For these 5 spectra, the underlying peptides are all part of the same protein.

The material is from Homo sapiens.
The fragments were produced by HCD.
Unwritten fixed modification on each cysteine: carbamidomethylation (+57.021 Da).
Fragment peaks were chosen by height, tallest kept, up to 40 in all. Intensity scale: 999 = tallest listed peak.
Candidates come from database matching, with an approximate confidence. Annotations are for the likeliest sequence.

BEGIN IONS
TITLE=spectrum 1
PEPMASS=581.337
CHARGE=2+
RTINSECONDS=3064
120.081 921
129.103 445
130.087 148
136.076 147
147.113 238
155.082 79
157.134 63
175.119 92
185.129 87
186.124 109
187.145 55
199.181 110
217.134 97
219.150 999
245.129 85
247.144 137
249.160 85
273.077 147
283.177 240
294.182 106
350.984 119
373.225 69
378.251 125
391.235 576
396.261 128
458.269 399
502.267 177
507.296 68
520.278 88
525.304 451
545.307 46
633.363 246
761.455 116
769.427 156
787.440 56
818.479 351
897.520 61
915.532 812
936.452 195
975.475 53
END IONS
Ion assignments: {"immonium F": 120.08, "y1-H2O": 129.10, "y1-NH3": 130.09, "y1": 147.11, "PG internal": 155.08, "GK internal": 186.12, "PF-CO internal": 217.13, "a2": 219.15, "PF internal": 245.13, "b2": 247.14, "PGK internal": 283.18, "y2": 294.18, "y3-H2O": 373.23, "y3": 391.24, "PGKI internal": 396.26, "y8 2+": 458.27, "y4-H2O": 502.27, "y4": 520.28, "PGKIE internal": 525.30, "y5": 633.36, "y6": 761.46, "y7": 818.48, "y8-H2O": 897.52, "y8": 915.53}
Sequence: FVPGKIEPFK - 0.99

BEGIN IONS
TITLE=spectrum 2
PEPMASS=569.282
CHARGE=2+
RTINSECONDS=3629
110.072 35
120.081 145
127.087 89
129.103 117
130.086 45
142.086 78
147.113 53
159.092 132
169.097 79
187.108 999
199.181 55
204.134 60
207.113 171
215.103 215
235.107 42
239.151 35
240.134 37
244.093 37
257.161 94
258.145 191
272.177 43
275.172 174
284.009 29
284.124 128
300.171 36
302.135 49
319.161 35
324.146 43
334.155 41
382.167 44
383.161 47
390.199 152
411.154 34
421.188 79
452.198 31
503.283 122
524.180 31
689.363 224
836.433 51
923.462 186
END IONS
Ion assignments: {"immonium F": 120.08, "y1-H2O": 129.10, "y1-NH3": 130.09, "y1": 147.11, "immonium W": 159.09, "a2": 187.11, "SF-CO internal": 207.11, "b2": 215.10, "SF internal": 235.11, "DQ internal": 244.09, "y2-H2O": 257.16, "y2-NH3": 258.15, "WI-CO internal": 272.18, "y2": 275.17, "b3-H2O": 284.12, "WI internal": 300.17, "b3": 302.14, "FW internal": 334.16, "y3": 390.20, "SFW internal": 421.19, "y4": 503.28, "y5": 689.36, "y6": 836.43, "y7": 923.46}
Sequence: DVSFWIDQK - 0.99

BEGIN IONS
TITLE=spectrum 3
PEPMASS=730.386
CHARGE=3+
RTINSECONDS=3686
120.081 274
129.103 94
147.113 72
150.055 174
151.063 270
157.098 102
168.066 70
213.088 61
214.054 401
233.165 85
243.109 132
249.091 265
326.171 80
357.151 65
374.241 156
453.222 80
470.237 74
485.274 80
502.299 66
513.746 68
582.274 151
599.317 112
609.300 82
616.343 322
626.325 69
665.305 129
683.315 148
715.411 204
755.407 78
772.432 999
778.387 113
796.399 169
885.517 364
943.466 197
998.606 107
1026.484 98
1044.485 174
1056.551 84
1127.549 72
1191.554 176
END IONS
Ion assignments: {"immonium F": 120.08, "y1-H2O": 129.10, "y1": 147.11, "GV internal": 157.10, "NQ internal": 243.11, "b2": 249.09, "NQN internal": 357.15, "y3": 374.24, "PAFH internal": 453.22, "NQNL internal": 470.24, "y4-NH3": 485.27, "y4": 502.30, "b9-H2O 2+": 513.75, "y5-NH3": 599.32, "y5": 616.34, "PAFHET internal": 683.32, "y6": 715.41, "y7-NH3": 755.41, "y7": 772.43, "y8": 885.52, "y9": 998.61, "b9": 1044.49, "b10-CH4SO": 1127.55, "b10": 1191.55}
Sequence: TM[Oxidation]PAFHETLFILGVNQNLK - 0.99

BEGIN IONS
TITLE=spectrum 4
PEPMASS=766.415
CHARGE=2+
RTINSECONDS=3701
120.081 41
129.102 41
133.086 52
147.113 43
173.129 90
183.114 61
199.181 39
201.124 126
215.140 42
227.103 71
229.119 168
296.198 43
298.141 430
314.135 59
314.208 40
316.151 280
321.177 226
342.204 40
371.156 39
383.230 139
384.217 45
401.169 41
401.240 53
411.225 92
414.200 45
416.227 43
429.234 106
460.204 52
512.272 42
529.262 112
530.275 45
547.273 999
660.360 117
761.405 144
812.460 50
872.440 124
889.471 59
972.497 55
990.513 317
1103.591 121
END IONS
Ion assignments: {"y1-H2O": 129.10, "y1": 147.11, "a2": 201.12, "LT internal": 215.14, "PE internal": 227.10, "b2": 229.12, "SLL-H2O internal": 296.20, "b3-H2O": 298.14, "PES internal": 314.14, "SLL internal": 314.21, "b3": 316.15, "y3": 321.18, "PESS internal": 401.17, "a4": 401.24, "b4-H2O": 411.23, "b4": 429.23, "y5-H2O": 529.26, "y5": 547.27, "y6": 660.36, "y7": 761.41, "y8-NH3": 872.44, "y8": 889.47, "y9-H2O": 972.50, "y9": 990.51, "y10": 1103.59}
Sequence: LDSLLTQTLPESSK - 0.99

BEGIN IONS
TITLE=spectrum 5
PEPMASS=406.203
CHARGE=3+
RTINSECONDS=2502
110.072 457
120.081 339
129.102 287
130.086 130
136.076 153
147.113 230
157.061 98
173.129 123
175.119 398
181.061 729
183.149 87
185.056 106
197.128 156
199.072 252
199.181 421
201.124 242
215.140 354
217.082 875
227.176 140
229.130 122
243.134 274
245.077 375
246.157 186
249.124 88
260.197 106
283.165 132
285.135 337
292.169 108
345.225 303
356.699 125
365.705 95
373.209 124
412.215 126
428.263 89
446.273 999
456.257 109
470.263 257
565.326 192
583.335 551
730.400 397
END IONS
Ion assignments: {"immonium H": 110.07, "immonium F": 120.08, "TV-CO internal": 173.13, "y1": 175.12, "TV internal": 201.12, "EL-CO internal": 215.14, "a2": 217.08, "y2-NH3": 229.13, "EL internal": 243.13, "b2": 245.08, "y2": 246.16, "y5-H2O 2+": 283.17, "FH internal": 285.14, "y5 2+": 292.17, "y3": 345.23, "y6-H2O 2+": 356.70, "y6 2+": 365.71, "y4-H2O": 428.26, "y4": 446.27, "y5-H2O": 565.33, "y5": 583.34, "y6": 730.40}
Sequence: DELEFHTVAR - 0.99

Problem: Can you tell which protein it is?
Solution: Ferredoxin-fold anticodon-binding domain-containing protein 1 (FDXACB1, Q9BRP7).

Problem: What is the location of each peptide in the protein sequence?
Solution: TMPAFHETLFILGVNQNLK (386-404), LDSLLTQTLPESSK (419-432), FVPGKIEPFK (518-527), DVSFWIDQK (539-547), DELEFHTVAR (551-560).

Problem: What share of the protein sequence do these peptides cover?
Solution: 62 of 624 residues, which is 10%.